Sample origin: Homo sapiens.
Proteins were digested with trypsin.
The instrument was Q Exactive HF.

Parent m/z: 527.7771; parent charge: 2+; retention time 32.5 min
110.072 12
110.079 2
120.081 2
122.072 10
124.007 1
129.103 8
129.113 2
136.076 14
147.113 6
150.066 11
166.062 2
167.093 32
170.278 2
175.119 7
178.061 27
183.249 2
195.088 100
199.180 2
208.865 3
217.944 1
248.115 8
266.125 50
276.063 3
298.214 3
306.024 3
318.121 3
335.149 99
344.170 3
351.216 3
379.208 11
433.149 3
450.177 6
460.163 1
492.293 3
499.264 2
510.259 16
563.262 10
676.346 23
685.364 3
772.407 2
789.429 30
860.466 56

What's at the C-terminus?
R, that is, arginine.

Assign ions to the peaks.
195.088,b2
335.149,y2
860.466,y7
266.125,b3
167.093,a2
789.429,y6
676.346,y5
110.072,immonium H
379.208,b4
563.262,y4
248.115,b3-H2O
175.119,y1
450.177,y3
492.293,b5
318.121,y2-NH3
298.214,ALL internal
433.149,y3-NH3
276.063,DC[Carbamidomethyl] internal
351.216,a4
499.264,y8²⁺
772.407,y6-NH3
129.113,immonium R

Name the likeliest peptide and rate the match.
{"GHALLIDC[Carbamidomethyl]R": "99%"}

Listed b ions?
b2, b3, b4 and b5.

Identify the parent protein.
Galactokinase (GALK1, P51570), residues 196 to 204.